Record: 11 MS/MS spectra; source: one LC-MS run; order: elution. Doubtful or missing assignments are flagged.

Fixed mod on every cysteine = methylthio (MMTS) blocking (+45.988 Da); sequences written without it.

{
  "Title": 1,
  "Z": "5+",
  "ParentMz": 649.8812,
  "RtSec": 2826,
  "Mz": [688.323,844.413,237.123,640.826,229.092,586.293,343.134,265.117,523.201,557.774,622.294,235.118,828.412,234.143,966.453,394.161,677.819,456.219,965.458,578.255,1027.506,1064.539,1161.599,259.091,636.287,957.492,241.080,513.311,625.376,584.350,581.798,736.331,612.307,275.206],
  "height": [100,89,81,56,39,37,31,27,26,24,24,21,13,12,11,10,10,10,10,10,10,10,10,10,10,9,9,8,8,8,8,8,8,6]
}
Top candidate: TYEEIEQNEHNEEGN(deam)GQESAQDEATHKK
Estimated confidence: 55%
Next best: TYEEIEQNEHN(deam)EEGNGQESAQDEATHKK 10%; TYEEIEQN(deam)EHNEEGNGQESAQDEATHKK 10%
Assignments, taking the likeliest candidate: 237.12: a2 | 265.12: b2 | 275.21: y2 | 394.16: b3 | 513.31: y4 | 523.20: b4 | 557.77: y10++ | 584.35: y5 | 622.29: y11++ | 636.29: b5 | 677.82: y12-NH3++ | 828.41: y7 | 1027.51: y9

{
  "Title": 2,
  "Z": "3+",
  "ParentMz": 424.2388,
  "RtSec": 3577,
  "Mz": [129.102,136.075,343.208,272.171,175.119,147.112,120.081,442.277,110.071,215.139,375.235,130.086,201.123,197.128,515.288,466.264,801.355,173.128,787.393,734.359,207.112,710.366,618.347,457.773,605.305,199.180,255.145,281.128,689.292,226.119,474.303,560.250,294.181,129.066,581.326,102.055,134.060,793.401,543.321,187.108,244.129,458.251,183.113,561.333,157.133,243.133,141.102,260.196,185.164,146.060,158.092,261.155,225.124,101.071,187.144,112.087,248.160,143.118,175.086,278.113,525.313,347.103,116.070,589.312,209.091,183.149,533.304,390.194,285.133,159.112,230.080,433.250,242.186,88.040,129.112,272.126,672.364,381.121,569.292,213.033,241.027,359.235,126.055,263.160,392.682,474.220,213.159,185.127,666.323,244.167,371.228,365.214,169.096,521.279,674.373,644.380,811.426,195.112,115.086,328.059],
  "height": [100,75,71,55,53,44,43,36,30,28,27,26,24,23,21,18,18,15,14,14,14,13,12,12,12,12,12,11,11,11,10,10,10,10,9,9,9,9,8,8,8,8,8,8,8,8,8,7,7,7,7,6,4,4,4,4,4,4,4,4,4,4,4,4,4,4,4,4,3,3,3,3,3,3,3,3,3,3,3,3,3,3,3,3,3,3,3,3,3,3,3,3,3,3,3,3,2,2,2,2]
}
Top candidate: ELLKDETVAPR
Estimated confidence: 99%
Protein: Elongation factor 3A (YEF3, P16521) | Protein positions: 347-357
Assignments: 88.04: immonium D | 102.06: a1 | 112.09: immonium R-NH3 | 129.11: immonium R | 158.09: y1-NH3 | 175.12: y1 | 215.14: a2 | 225.12: b2-H2O | 243.13: b2 | 255.15: y2-NH3 | 263.16: y5-H2O++ | 272.17: y2 | 343.21: y3 | 442.28: y4 | 458.25: y8++ | 474.22: internal KDET | 525.31: y5-H2O | 543.32: y5 | 581.33: b5-H2O | 672.36: y6 | 710.37: b6-H2O | 787.39: y7

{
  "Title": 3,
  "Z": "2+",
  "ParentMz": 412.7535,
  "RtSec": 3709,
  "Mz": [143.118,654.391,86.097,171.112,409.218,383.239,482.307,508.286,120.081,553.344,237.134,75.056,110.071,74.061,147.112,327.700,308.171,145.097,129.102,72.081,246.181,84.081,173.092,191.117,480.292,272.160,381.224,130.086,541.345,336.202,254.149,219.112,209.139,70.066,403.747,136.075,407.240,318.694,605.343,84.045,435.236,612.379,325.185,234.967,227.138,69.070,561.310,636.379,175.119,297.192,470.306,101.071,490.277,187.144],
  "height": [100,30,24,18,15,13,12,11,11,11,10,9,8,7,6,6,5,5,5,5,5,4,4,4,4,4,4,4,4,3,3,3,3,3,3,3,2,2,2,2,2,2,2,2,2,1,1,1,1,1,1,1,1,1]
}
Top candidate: GITAVHVK
Estimated confidence: 99%
Assignments: 72.08: immonium V | 74.06: immonium T | 84.08: immonium K-NH3 | 86.10: immonium L/I | 110.07: immonium H | 129.10: y1-H2O | 130.09: y1-NH3 | 143.12: a2 | 145.10: internal TA-CO | 147.11: y1 | 171.11: b2 | 173.09: internal TA | 209.14: internal VH-CO | 237.13: internal VH | 246.18: y2 | 254.15: b3-H2O | 272.16: b3 | 308.17: internal AVH | 318.69: y6-H2O++ | 325.19: b4-H2O | 327.70: y6++ | 336.20: internal VHV | 383.24: y3 | 403.75: precursor-H2O++ | 407.24: internal AVHV | 409.22: internal TAVH | 482.31: y4 | 553.34: y5 | 561.31: b6-H2O | 636.38: y6-H2O | 654.39: y6

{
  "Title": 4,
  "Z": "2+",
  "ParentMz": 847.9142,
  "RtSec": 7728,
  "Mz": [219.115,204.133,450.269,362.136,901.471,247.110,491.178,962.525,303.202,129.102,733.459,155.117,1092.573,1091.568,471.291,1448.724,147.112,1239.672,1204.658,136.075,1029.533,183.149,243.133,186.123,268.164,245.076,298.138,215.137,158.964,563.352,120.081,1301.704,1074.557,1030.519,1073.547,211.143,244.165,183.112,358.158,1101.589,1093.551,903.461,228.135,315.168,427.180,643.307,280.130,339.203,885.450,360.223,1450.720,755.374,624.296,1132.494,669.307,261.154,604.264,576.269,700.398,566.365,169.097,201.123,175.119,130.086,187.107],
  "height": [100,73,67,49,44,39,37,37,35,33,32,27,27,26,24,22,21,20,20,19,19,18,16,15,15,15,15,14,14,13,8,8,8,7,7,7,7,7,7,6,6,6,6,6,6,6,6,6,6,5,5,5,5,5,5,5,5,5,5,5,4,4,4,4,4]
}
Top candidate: M(ox)VDELENN(deam)GLIFVGK
Estimated confidence: 90%
Next best: M(ox)VDELEN(deam)NGLIFVGK 5%
The peaks do not settle the modification site.
Protein: CTP synthase 1 (URA7, P28274) | Protein positions: 497-511
Assignments, taking the likeliest candidate: 120.08: immonium F | 129.10: y1-H2O | 130.09: y1-NH3 | 147.11: y1 | 183.11: b2-CH4SO | 186.12: y2-H2O | 187.11: y2-NH3 | 204.13: y2 | 215.14: internal EL-CO | 219.12: a2 | 243.13: internal EL | 245.08: internal DE | 247.11: b2 | 298.14: b3-CH4SO | 303.20: y3 | 358.16: internal DEL | 362.14: b3 | 427.18: b4-CH4SO | 450.27: y4 | 491.18: b4 | 563.35: y5 | 576.27: a5 | 604.26: b5 | 669.31: b6-CH4SO | 733.46: y7 | 962.53: y9 | 1073.55: y10-H2O | 1074.56: y10-H2O M+1 | 1091.57: y10 | 1092.57: y10 M+1 | 1204.66: y11 | 1448.72: y13

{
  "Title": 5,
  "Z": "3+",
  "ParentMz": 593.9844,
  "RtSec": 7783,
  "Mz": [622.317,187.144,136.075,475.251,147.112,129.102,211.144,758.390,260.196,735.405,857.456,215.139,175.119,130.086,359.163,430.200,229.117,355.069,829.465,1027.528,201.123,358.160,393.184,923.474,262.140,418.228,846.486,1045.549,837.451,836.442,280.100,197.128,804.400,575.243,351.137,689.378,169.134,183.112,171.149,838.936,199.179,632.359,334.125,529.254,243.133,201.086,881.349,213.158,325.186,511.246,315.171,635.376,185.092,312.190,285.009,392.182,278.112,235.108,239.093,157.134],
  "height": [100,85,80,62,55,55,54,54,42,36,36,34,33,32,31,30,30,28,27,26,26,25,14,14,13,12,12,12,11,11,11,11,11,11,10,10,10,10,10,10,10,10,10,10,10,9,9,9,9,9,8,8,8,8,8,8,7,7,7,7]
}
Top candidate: NSVRPFGVSTIFGGVDK
Estimated confidence: 99%
Protein: Probable proteasome subunit alpha type-7 (PRE10, P21242) | Protein positions: 127-143
Assignments: 129.10: y1-H2O | 130.09: y1-NH3 | 147.11: y1 | 262.14: y2 | 418.23: y4 | 475.25: y5 | 622.32: y6 | 735.41: y7 | 758.39: b7 | 829.47: a8 | 836.44: y8 | 837.45: y8 M+1 | 857.46: b8 | 923.47: y9 | 1027.53: b10-H2O | 1045.55: b10

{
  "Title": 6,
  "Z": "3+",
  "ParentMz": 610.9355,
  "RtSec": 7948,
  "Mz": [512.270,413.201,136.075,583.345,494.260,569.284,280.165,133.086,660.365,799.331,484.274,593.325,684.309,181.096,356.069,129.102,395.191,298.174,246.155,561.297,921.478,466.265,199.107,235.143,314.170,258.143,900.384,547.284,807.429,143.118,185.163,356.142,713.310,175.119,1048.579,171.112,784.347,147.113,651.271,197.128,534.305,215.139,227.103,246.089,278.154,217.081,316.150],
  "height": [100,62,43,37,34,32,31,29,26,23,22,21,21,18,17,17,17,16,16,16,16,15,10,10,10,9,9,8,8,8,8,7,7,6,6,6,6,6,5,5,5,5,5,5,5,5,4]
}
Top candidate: NPEETAAAFTDDGW(kyn)FR
Estimated confidence: 85%
Protein: Long-chain-fatty-acid--CoA ligase 4 (FAA4, P47912) | Protein positions: 516-531
Assignments: 175.12: y1 | 356.14: internal PEE | 569.28: y4 | 684.31: y5 | 713.31: b7 | 784.35: b8 | 799.33: y6 | 900.38: y7

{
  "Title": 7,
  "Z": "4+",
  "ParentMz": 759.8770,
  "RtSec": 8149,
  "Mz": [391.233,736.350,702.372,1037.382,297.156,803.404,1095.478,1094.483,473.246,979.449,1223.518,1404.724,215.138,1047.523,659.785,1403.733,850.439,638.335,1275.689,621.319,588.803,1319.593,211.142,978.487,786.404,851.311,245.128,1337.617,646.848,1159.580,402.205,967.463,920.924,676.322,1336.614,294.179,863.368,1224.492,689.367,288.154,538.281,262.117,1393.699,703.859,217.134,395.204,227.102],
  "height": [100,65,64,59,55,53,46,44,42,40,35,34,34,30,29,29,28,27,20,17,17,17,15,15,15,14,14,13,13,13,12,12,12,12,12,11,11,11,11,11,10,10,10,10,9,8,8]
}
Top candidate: KTVLVYGHYDVQPAQLEDGWDTEPFK isolated at M+1
Estimated confidence: 90%
Protein: Cys-Gly metallodipeptidase DUG1 (DUG1, P43616) | Protein positions: 95-120
Assignments: 217.13: internal PF-CO | 227.10: internal EP | 245.13: internal PF | 294.18: y2 | 297.16: internal QPA | 391.23: y3 | 588.80: b10++ | 621.32: y5 | 638.34: b11++ | 702.37: b12++ | 736.35: y6 | 786.40: b14++ | 850.44: b15++ | 979.45: y8 | 1094.48: y9 | 1095.48: y9 M+1 | 1159.58: b10-NH3 | 1223.52: y10 | 1275.69: b11 | 1319.59: y11-NH3 | 1336.61: y11 | 1337.62: y11 M+1 | 1403.73: b12 | 1404.72: b12 M+1

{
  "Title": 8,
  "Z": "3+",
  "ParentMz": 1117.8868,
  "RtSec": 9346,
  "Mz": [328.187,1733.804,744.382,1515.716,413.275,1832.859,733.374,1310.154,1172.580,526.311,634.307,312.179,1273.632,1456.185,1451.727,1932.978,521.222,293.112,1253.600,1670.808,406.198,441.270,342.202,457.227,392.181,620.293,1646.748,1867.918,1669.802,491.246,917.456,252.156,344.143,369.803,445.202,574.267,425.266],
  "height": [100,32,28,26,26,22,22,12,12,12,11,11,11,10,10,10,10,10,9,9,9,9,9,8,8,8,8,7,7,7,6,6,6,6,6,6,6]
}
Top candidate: VLDIYEIENSSGVVVSMGGQTSNNIAM(ox)TLHR isolated at M+1
Estimated confidence: 70%
Next best: VLDIYEIEN(deam)SSGVVVSMGGQTSNNIAM(ox)TLHR 15%
The 1 Da shift has two readings: isotope or deamidation.
Protein: Multifunctional protein URA2 (URA2, P07259) | Protein positions: 1046-1076
Assignments, taking the likeliest candidate: 293.11: internal YE | 312.18: y2 | 328.19: b3 | 342.20: internal LDI | 392.18: internal DIY | 406.20: internal IYE | 413.28: a4 | 425.27: y3 | 441.27: b4 | 521.22: internal DIYE | 526.31: y4 | 733.37: b6 | 744.38: y6 | 1172.58: y10 | 1273.63: y11 | 1451.73: y14-CH4SO | 1515.72: y14 | 1646.75: y15 | 1669.80: y16-CH4SO | 1670.81: y16-CH4SO M+1 | 1733.80: y16 | 1832.86: y17

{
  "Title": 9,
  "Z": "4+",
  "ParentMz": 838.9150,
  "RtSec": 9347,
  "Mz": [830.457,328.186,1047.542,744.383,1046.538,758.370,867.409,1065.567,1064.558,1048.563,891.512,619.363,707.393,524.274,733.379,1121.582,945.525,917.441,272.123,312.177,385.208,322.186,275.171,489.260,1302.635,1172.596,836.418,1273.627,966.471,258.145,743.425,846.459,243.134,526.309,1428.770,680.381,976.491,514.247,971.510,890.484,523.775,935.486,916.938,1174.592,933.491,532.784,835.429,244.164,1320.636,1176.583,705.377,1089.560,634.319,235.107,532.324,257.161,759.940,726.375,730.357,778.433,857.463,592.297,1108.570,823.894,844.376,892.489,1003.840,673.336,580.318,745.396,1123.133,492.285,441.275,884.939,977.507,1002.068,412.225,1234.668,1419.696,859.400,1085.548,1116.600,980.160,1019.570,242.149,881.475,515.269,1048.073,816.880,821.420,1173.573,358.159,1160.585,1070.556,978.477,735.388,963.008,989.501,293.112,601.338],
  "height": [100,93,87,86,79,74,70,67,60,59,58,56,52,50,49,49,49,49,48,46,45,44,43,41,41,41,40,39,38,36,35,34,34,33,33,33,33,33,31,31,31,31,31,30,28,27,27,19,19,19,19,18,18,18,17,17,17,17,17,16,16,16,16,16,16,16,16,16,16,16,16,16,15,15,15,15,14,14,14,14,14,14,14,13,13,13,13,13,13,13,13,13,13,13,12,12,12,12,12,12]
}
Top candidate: VLDIYEIENSSGVVVSMGGQTSNNIAM(ox)TLHR isolated at M+2
Estimated confidence: 99%
Protein: Multifunctional protein URA2 (URA2, P07259) | Protein positions: 1046-1076
Assignments: 312.18: y2 | 328.19: b3 | 441.28: b4 | 526.31: y4 | 673.34: y5 | 680.38: y6-CH4SO | 705.38: a6 | 726.38: y6-H2O | 733.38: b6 | 744.38: y6 | 758.37: y14++ | 823.89: y15++ | 846.46: b7 | 857.46: y7 | 867.41: y16++ | 884.94: y17-CH4SO++ | 916.94: y17++ | 917.44: y17++ M+1 | 966.47: y18++ | 971.51: y8 | 1085.55: y9 | 1089.56: b9 | 1172.60: y10 | 1176.58: b10 | 1273.63: y11 | 1302.64: b12-H2O | 1320.64: b12 | 1419.70: b13

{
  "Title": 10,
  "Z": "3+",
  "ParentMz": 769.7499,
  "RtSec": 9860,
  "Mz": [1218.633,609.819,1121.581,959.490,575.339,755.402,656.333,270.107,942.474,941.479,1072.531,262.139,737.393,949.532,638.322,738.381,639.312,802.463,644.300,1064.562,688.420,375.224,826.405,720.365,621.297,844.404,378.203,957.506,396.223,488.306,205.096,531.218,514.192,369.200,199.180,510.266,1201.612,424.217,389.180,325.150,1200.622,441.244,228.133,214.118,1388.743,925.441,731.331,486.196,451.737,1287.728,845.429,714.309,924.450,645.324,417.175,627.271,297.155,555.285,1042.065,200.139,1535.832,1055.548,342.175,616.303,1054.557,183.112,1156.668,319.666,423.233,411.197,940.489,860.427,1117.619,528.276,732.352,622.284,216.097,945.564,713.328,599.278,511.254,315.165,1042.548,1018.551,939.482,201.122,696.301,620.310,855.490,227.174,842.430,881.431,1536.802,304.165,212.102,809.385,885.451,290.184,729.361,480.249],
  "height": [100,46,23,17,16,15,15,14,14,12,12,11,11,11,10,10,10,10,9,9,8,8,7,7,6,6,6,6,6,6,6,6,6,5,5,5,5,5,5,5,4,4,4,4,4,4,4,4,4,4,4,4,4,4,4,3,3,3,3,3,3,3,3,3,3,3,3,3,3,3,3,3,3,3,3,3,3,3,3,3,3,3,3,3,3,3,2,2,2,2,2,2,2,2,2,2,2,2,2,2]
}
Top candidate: QVNVNTIFGLPGDFNLSLLDK isolated at M+3
Estimated confidence: 99%
Protein: Pyruvate decarboxylase isozyme 3 (PDC6, P26263) | Protein positions: 16-36
Assignments: 183.11: internal LS-H2O | 199.18: internal LL-CO | 200.14: a2 | 201.12: internal LS | 205.10: internal FG | 214.12: internal VN | 216.10: internal NT | 227.17: internal LL | 228.13: b2 | 262.14: y2 | 270.11: internal PGD | 297.16: internal VNT-H2O | 315.17: internal VNT | 325.15: b3-NH3 | 342.18: b3 | 375.22: y3 | 417.18: internal PGDF | 423.23: b4-H2O | 424.22: b4-NH3 | 441.24: b4 | 488.31: y4 | 531.22: internal PGDFN | 555.29: b5 | 575.34: y5 | 609.82: y11++ | 638.32: b6-H2O | 639.31: b6-NH3 | 644.30: internal PGDFNL | 656.33: b6 | 688.42: y6 | 802.46: y7 | 949.53: y8 | 1064.56: y9 | 1121.58: y10 | 1200.62: y11-H2O | 1201.61: y11-NH3 | 1218.63: y11 | 1388.74: y13

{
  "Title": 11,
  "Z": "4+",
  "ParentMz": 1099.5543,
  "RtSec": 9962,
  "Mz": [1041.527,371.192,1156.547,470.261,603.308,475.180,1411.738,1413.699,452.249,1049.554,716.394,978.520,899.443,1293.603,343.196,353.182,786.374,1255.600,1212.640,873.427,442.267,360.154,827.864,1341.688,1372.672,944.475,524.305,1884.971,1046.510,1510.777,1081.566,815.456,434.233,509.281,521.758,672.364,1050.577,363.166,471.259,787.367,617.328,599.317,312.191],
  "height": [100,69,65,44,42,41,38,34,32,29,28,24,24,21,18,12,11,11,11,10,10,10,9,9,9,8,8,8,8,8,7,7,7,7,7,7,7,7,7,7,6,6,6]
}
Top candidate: SSPVVPFDDPTLLFANAGM(ox)NQYKPIFLGTVDPASDFYTLK isolated at M+3
Estimated confidence: 55%
Assignments: 312.19: internal PTL | 343.20: a4 | 353.18: b4-H2O | 360.15: internal PFD | 371.19: b4 | 442.27: a5 | 452.25: b5-H2O | 470.26: b5 | 475.18: internal PFDD | 524.31: y4 | 873.43: y7 | 944.48: y8 | 1041.53: y9 | 1046.51: y28+++ | 1156.55: y10 | 1255.60: b12 | 1413.70: y13

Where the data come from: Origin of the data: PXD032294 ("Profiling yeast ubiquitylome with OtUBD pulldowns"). In terms of species, the sample is from Saccharomyces cerevisiae. The study tests an affinity resin built from a high-affinity ubiquitin-binding domain (OtUBD) for enriching ubiquitylated proteins from budding yeast lysates. One experiment compares OtUBD resin with a control resin under native and denaturing lysis. A second compares OtUBD-enriched ubiquitylomes of wild-type yeast with E3 ligase deletion strains (bre1Δ, pib1Δ) by label-free quantitation. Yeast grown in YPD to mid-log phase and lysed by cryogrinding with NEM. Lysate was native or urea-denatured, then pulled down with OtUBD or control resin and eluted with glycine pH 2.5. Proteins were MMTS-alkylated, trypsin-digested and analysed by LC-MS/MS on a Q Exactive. Peptides were produced with trypsin as the protease. The instrument in this experiment was Q Exactive.